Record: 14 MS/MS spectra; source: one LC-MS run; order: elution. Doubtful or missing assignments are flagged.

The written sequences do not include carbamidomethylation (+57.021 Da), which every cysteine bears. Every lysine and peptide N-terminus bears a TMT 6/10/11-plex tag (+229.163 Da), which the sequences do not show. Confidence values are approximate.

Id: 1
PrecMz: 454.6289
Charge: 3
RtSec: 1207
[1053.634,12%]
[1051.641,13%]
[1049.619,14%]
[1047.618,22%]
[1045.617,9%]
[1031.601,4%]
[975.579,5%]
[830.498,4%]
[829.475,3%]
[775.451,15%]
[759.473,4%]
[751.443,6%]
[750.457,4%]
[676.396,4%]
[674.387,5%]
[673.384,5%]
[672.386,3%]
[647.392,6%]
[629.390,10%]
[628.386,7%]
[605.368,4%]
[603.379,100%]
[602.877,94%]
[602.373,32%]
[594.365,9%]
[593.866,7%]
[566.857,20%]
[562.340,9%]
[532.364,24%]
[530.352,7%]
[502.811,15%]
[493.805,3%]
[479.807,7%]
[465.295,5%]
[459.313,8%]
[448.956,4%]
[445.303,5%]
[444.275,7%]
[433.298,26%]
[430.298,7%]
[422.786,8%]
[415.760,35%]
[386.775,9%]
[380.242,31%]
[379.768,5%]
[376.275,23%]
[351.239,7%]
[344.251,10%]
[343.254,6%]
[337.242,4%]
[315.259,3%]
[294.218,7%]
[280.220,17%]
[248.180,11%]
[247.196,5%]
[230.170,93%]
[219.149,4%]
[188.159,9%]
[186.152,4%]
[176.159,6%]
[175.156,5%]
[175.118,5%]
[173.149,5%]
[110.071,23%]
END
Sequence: KGDAGVK [90%]
Calculated monoisotopic mass: 1360.8647 Da; Bond coverage: 5 of 6
Interpreted peaks:
230.170 intact tag
294.218 b(1)^2
376.275 y(1)
380.242 b(3)^2
415.760 b(4)^2
444.275 b(5)^2
448.956 parent-17^3
493.805 b(6)^2
532.364 y(3)
759.473 b(3)
775.451 y(6)

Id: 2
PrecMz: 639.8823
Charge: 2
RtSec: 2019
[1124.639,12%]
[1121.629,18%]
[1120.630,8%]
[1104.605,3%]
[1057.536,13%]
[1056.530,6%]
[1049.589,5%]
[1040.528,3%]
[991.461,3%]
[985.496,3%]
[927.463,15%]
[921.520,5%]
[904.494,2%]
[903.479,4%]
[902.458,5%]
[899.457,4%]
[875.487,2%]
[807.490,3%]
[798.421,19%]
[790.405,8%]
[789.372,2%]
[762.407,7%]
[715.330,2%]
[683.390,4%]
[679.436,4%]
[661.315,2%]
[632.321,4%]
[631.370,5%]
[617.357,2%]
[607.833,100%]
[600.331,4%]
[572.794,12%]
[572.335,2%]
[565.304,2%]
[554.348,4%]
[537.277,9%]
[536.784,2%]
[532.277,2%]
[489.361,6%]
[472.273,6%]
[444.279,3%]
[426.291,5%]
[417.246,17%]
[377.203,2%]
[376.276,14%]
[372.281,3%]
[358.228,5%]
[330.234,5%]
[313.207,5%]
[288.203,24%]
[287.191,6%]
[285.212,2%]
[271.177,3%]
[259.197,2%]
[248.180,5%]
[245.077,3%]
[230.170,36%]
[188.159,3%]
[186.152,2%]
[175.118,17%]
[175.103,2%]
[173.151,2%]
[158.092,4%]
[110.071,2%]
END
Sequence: GANQW[Trp->Kynurenin]IK [75%]; alternatively another sequence or form [25%]
Interpreted peaks:
230.170 intact tag
259.197 a(1)
287.191 b(1)
330.234 a(2)
358.228 b(2)
376.276 y(1)
444.279 a(3)
472.273 b(3)
489.361 y(2)
572.335 a(4)
600.331 b(4)
631.370 parent-17^2
679.436 y(3)
762.407 a(5)
790.405 b(5)
807.490 y(4)

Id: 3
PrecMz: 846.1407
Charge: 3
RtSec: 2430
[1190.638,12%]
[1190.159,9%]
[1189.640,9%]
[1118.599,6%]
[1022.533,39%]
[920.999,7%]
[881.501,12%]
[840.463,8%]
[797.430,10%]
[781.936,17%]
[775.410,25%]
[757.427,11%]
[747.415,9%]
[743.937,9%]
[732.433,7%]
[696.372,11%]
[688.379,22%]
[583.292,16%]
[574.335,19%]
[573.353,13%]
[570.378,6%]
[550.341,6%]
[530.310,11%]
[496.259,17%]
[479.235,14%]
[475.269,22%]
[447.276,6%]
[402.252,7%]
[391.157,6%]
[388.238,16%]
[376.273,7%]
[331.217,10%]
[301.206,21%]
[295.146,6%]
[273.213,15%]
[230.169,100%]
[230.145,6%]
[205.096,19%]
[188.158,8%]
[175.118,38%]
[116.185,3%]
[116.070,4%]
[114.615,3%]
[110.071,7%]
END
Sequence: ASSVNSPLGNKPQTLSPSHR at M+1 [99%]
Calculated monoisotopic mass: 2534.3971 Da; Bond coverage: 13 of 19
Interpreted peaks:
110.071 imm(H)
175.118 y(1)
230.169 intact tag
273.213 a(1)
295.146 y(2)-17
301.206 b(1)
388.238 b(2)
447.276 a(3)
475.269 b(3)
479.235 y(4)-17
496.259 y(4)
574.335 b(4)
583.292 y(5)
688.379 b(5)
696.372 y(6)
747.415 y(11)^2
775.410 b(6)
797.430 y(7)
1022.533 y(9)

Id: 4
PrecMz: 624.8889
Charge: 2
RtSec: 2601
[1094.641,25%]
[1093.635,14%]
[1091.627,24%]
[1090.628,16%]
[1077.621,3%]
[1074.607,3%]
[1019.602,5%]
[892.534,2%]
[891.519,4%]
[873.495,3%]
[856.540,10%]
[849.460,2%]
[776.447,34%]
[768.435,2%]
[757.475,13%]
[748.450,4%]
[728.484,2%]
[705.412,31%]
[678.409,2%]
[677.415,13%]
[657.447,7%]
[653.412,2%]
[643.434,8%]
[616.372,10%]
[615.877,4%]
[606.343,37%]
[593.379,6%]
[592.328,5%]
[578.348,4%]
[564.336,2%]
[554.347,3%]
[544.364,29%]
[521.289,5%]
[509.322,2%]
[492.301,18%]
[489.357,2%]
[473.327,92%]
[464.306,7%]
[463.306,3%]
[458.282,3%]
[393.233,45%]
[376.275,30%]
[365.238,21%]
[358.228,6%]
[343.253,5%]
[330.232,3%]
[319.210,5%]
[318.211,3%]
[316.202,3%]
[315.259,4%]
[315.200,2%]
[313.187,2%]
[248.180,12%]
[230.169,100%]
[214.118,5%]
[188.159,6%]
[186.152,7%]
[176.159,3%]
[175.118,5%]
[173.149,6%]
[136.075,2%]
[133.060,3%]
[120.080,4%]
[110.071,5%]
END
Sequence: YVNVAPK [99%]
Calculated monoisotopic mass: 1247.7644 Da; Bond coverage: 6 of 6
Interpreted peaks:
136.075 imm(Y)
214.118 int(VN)
230.169 intact tag
313.187 int(VNV)
365.238 a(1)
376.275 y(1)
393.233 b(1)
464.306 a(2)
473.327 y(2)
492.301 b(2)
544.364 y(3)
578.348 a(3)
606.343 b(3)
615.877 parent-18^2
616.372 parent-17^2
643.434 y(4)
677.415 a(4)
705.412 b(4)
748.450 a(5)
757.475 y(5)
776.447 b(5)
856.540 y(6)
873.495 b(6)

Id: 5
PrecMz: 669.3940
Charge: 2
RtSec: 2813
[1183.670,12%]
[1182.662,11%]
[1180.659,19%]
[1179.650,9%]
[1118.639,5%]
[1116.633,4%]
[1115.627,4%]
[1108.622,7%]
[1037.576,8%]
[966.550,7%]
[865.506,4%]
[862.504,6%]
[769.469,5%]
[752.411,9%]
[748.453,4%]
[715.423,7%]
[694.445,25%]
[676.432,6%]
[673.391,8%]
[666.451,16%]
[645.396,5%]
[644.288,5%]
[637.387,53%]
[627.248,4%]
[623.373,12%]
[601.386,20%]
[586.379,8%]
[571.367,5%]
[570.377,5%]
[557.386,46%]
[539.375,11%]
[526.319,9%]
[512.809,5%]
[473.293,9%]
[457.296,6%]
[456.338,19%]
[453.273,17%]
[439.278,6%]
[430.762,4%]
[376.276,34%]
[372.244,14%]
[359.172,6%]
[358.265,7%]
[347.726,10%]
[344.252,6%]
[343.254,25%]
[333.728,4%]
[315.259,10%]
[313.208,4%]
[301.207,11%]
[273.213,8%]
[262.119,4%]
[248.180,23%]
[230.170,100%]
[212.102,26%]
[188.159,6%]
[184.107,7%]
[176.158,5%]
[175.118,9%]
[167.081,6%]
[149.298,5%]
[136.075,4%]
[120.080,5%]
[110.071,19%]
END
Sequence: AATLEGW[Trp->Kynurenin]K [90%]
Calculated monoisotopic mass: 1336.7756 Da; Bond coverage: 6 of 7
Interpreted peaks:
230.170 intact tag
273.213 a(1)
301.207 b(1)
344.252 a(2)
358.265 y(1)-18
372.244 b(2)
376.276 y(1)
473.293 b(3)
586.379 b(4)
623.373 y(3)
715.423 b(5)
752.411 y(4)
865.506 y(5)
966.550 y(6)
1037.576 y(7)

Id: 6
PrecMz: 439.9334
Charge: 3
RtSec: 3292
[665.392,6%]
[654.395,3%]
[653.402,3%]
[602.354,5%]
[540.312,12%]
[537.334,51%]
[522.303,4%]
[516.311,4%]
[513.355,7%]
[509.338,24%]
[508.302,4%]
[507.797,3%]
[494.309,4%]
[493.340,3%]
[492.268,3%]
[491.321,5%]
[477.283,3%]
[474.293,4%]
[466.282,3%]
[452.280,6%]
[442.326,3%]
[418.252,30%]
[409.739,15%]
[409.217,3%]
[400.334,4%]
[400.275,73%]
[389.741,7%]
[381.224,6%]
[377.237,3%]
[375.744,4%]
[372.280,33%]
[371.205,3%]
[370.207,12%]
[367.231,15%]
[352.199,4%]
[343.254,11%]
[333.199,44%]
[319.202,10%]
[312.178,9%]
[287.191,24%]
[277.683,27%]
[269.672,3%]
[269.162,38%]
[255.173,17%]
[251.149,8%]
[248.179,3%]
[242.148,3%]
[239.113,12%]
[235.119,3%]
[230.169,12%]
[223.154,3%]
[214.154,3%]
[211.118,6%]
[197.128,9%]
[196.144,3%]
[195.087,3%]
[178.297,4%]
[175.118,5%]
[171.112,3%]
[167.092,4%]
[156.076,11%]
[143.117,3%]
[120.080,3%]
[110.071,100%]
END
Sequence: GLHQLGLTHL [99%]
Calculated monoisotopic mass: 1316.7768 Da; Bond coverage: 8 of 9
Interpreted peaks:
110.071 imm(H)
143.117 int(LG-28)
171.112 int(LG)
211.118 int(TH-28)
230.169 intact tag
239.113 int(TH)
242.148 y(4)^2
251.149 y(2)-18
269.162 y(2)
287.191 b(1)
333.199 b(4)^2
352.199 y(3)-18
370.207 y(3)
372.280 a(2)
381.224 b(5)-17^2
389.741 b(5)^2
400.275 b(2)
409.217 int(GLTH)
409.739 b(6)-17^2
418.252 b(6)^2
466.282 b(7)-17^2
509.338 a(3)
522.303 y(5)-18
537.334 b(3)
540.312 y(5)
653.402 y(6)
665.392 b(4)

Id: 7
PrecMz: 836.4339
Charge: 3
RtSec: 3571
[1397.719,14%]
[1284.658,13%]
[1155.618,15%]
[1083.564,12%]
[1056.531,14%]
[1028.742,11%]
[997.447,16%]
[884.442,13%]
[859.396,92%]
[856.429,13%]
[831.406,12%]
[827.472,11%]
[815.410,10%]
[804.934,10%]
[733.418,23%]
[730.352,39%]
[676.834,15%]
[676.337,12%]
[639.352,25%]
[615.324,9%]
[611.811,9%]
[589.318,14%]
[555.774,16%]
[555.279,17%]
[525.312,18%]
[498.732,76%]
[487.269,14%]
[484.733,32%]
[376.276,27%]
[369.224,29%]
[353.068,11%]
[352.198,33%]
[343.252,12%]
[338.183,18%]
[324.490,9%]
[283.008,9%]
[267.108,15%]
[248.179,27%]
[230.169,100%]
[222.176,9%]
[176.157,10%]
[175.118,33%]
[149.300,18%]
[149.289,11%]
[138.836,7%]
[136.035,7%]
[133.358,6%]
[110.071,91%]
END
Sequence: EQQDEHILEVTVTDN[Deamidated]GVPPR at M+1 [50%]; alternatively EQQDEHILEVTVTDNGVPPR at M+2 [40%]
Interpreted peaks, assuming the first:
110.071 imm(H)
175.118 y(1)
230.169 intact tag
267.108 int(EH)
352.198 y(3)-17
369.224 y(3)
487.269 b(2)
498.732 b(6)^2
525.312 y(5)
555.279 b(7)^2
611.811 b(8)^2
615.324 b(3)
676.337 b(9)^2
676.834 b(9)^2+i
730.352 b(4)
831.406 a(5)
856.429 y(8)
859.396 b(5)
1056.531 y(10)
1155.618 y(11)
1284.658 y(12)
1397.719 y(13)

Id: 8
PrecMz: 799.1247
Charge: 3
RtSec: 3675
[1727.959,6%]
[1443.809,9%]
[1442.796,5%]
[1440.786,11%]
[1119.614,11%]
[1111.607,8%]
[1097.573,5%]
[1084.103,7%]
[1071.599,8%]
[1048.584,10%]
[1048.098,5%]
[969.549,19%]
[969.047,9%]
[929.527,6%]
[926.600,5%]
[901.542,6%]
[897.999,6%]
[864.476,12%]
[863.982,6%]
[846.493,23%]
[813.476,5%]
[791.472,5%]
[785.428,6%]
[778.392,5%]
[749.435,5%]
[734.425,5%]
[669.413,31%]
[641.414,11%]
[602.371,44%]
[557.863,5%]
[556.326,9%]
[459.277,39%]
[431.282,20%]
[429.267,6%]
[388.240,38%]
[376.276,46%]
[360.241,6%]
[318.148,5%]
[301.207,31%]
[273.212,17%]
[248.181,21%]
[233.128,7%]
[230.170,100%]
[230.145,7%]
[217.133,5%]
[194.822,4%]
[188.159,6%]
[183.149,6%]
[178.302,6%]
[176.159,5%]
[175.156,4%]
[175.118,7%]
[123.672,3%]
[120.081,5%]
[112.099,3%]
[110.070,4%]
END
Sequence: ASAPLPYGGPR[Dimethyl]GPAPFPEK [85%]; alternatively another sequence or form [15%]
Calculated monoisotopic mass: 2394.3465 Da; Bond coverage: 11 of 18
Interpreted peaks:
120.081 imm(F)
230.170 intact tag
273.212 a(1)
301.207 b(1)
360.241 a(2)
376.276 y(1)
388.240 b(2)
431.282 a(3)
459.277 b(3)
556.326 b(4)
602.371 y(3)
641.414 a(5)
669.413 b(5)
749.435 y(4)
846.493 y(5)
863.982 y(14)^2
864.476 y(14)^2+i
929.527 b(7)
969.047 y(16)^2
969.549 y(16)^2+i
1071.599 y(8)

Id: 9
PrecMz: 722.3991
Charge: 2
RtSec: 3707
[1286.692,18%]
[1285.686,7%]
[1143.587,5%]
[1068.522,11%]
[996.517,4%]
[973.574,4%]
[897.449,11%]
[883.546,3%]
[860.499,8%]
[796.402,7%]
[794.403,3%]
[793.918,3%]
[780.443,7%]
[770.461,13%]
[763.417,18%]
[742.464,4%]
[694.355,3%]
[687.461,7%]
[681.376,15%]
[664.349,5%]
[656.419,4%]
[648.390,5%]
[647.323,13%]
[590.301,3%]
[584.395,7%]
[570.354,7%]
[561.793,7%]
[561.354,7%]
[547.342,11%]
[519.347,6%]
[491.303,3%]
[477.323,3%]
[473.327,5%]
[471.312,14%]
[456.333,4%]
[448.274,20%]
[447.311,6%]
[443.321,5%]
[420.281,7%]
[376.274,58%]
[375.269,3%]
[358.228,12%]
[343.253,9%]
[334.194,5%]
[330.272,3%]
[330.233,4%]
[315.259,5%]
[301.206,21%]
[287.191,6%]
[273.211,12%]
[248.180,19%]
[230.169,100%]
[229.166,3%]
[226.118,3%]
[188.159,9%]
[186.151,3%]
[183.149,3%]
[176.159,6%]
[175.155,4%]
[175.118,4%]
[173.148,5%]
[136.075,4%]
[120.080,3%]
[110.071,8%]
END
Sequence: AFVTDW[Trp->Kynurenin]DK [90%]
Calculated monoisotopic mass: 1442.7811 Da; Bond coverage: 7 of 7
Interpreted peaks:
120.080 imm(F)
230.169 intact tag
273.211 a(1)
301.206 b(1)
376.274 y(1)
420.281 a(2)
448.274 b(2)
491.303 y(2)
519.347 a(3)
547.342 b(3)
648.390 b(4)
664.349 y(3)-17
681.376 y(3)
763.417 b(5)
796.402 y(4)
897.449 y(5)
996.517 y(6)
1068.522 b(7)
1143.587 y(7)

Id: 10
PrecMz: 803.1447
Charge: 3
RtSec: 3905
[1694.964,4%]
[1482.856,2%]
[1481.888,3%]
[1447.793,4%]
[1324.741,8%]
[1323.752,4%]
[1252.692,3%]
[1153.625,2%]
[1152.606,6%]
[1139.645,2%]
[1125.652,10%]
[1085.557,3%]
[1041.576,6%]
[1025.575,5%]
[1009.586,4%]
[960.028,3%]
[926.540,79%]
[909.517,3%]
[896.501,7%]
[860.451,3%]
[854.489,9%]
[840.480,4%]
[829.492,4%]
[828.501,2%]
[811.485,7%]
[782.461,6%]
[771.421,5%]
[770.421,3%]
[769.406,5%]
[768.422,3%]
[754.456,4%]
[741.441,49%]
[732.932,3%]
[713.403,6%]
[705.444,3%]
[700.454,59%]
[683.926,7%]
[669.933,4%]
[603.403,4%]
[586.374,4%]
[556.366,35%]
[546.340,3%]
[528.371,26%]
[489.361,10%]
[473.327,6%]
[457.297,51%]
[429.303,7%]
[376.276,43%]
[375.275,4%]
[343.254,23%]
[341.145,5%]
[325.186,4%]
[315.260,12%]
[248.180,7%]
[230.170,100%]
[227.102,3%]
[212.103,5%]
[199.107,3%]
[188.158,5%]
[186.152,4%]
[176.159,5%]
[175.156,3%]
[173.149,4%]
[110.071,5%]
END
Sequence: LNVPENLKDPEPNIK [99%]
Calculated monoisotopic mass: 2406.4091 Da; Bond coverage: 13 of 14
Interpreted peaks:
199.107 int(PE-28)
212.103 int(PN)
227.102 int(PE)
230.170 intact tag
315.260 a(1)
325.186 int(PNI)
341.145 int(PEN)
343.254 b(1)
376.276 y(1)
429.303 a(2)
457.297 b(2)
489.361 y(2)
528.371 a(3)
556.366 b(3)
586.374 y(3)-17
603.403 y(3)
683.926 b(8)^2
700.454 y(4)
732.932 b(9)-17^2
741.441 b(9)^2
782.461 b(5)
811.485 y(5)-18
829.492 y(5)
854.489 b(11)^2
896.501 b(6)
909.517 y(6)-17
960.028 b(13)^2
1009.586 b(7)
1041.576 y(7)
1481.888 b(9)

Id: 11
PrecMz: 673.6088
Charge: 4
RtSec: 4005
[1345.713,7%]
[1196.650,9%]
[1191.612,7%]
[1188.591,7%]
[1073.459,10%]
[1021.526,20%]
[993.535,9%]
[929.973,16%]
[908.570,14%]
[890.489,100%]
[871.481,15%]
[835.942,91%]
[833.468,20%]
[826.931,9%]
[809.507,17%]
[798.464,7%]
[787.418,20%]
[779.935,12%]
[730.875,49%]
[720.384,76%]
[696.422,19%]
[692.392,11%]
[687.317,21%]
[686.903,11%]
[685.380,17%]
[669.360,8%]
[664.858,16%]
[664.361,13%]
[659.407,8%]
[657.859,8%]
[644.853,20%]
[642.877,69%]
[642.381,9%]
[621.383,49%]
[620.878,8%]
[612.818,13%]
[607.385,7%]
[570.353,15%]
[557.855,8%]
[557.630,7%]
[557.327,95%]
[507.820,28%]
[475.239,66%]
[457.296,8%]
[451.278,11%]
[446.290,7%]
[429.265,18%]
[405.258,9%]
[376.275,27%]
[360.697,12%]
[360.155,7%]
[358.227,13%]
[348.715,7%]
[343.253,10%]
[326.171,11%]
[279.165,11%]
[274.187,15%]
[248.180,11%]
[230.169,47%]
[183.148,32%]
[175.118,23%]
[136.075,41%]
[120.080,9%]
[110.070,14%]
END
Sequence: QAQYLGMPIN[Deamidated]GPFKPDHYR [98%]
Calculated monoisotopic mass: 2690.4045 Da; Bond coverage: 14 of 18
Interpreted peaks:
110.070 imm(H)
120.080 imm(F)
136.075 imm(Y)
175.118 y(1)
230.169 intact tag
326.171 int(PIN[Deamidated])
358.227 b(1)
429.265 b(2)
475.239 y(3)
557.327 b(3)
557.630 y(12)^3
644.853 y(8)^2
659.407 int(GPFK)
664.361 y(9)-18^2
664.858 y(9)-18^2+i
687.317 y(5)
692.392 a(4)
720.384 b(4)
730.875 y(10)^2
787.418 y(11)^2
826.931 y(12)-18^2
833.468 b(5)
835.942 y(12)^2
890.489 b(6)
929.973 y(14)^2
993.535 a(7)
1021.526 b(7)
1345.713 y(9)

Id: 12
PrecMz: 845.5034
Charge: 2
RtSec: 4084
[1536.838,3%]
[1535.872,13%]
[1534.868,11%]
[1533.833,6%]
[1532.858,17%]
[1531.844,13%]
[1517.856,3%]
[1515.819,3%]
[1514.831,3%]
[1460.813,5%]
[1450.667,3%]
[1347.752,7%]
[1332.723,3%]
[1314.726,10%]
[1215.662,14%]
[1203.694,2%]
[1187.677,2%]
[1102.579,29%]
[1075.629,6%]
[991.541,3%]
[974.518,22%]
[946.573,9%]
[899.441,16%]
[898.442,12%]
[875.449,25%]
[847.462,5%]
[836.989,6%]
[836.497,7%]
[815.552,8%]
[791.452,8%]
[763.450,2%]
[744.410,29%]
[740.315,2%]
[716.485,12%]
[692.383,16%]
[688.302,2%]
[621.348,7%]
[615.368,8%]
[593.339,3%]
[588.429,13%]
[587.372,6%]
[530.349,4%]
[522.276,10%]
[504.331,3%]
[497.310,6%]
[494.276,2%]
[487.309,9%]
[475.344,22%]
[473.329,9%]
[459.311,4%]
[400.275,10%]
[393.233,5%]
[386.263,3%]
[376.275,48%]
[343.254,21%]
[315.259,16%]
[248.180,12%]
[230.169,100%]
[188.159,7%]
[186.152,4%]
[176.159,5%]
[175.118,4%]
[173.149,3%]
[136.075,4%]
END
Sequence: LGSQEMVQIVK [99%]
Calculated monoisotopic mass: 1688.9901 Da; Bond coverage: 10 of 10
Interpreted peaks:
230.169 intact tag
315.259 a(1)
343.254 b(1)
376.275 y(1)
400.275 b(2)
459.311 a(3)
475.344 y(2)
487.309 b(3)
587.372 a(4)
588.429 y(3)
593.339 y(8)-18^2
615.368 b(4)
716.485 y(4)
744.410 b(5)
815.552 y(5)
836.497 parent-18^2
836.989 parent-17^2
875.449 b(6)
974.518 b(7)
1075.629 y(7)
1102.579 b(8)
1203.694 y(8)
1215.662 b(9)
1314.726 b(10)
1347.752 y(10)

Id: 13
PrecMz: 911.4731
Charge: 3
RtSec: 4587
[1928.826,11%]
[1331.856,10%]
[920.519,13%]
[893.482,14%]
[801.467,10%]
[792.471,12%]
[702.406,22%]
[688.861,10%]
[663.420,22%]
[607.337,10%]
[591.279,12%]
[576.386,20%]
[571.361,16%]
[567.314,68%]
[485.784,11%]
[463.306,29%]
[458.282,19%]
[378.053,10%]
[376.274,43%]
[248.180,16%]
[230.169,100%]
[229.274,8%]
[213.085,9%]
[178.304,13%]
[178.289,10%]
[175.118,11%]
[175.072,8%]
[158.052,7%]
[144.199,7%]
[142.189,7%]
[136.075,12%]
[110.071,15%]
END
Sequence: IDIMVGM[Oxidation]GYSQEEIQESLSK at M+1 [99%]
Calculated monoisotopic mass: 2730.3862 Da; Bond coverage: 10 of 19
Interpreted peaks:
136.075 imm(Y)
230.169 intact tag
376.274 y(1)
458.282 b(2)
463.306 y(2)
571.361 b(3)
576.386 y(3)
663.420 y(4)
702.406 b(4)
792.471 y(5)
801.467 b(5)
920.519 y(6)

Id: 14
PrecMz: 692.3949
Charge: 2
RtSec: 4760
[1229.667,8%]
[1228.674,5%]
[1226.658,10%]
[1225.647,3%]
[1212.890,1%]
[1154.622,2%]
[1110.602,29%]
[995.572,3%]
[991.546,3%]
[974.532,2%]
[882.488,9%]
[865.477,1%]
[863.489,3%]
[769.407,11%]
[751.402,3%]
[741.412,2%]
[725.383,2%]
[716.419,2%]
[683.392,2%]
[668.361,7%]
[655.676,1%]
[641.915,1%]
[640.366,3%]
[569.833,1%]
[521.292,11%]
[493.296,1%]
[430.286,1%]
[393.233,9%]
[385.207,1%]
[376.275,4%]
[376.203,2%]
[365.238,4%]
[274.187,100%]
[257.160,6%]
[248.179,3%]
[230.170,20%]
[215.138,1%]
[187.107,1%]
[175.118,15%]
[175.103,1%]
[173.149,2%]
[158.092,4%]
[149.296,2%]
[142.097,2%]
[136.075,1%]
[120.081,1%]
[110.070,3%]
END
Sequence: YQFTILDVR [99%]
Calculated monoisotopic mass: 1382.7761 Da; Bond coverage: 8 of 8
Interpreted peaks:
120.081 imm(F)
136.075 imm(Y)
158.092 y(1)-17
175.118 y(1)
215.138 int(TI)
230.170 intact tag
257.160 y(2)-17
274.187 y(2)
365.238 a(1)
393.233 b(1)
493.296 a(2)
521.292 b(2)
640.366 a(3)
668.361 b(3)
683.392 parent-18^2
741.412 a(4)
751.402 b(4)-18
769.407 b(4)
863.489 y(7)
882.488 b(5)
974.532 y(8)-17
991.546 y(8)
995.572 b(6)
1110.602 b(7)

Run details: The study's record names Homo sapiens and Mus musculus. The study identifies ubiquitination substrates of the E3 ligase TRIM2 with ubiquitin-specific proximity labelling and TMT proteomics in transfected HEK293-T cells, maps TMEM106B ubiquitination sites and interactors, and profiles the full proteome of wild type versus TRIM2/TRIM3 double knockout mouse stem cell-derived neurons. Conditions of this sample: method: TMT isobaric labelling, high pH reversed-phase fractionation, nanoLC-MS/MS DDA; fraction: fraction 3. Proteins were subjected to digestion with trypsin. Fragmentation technique: HCD.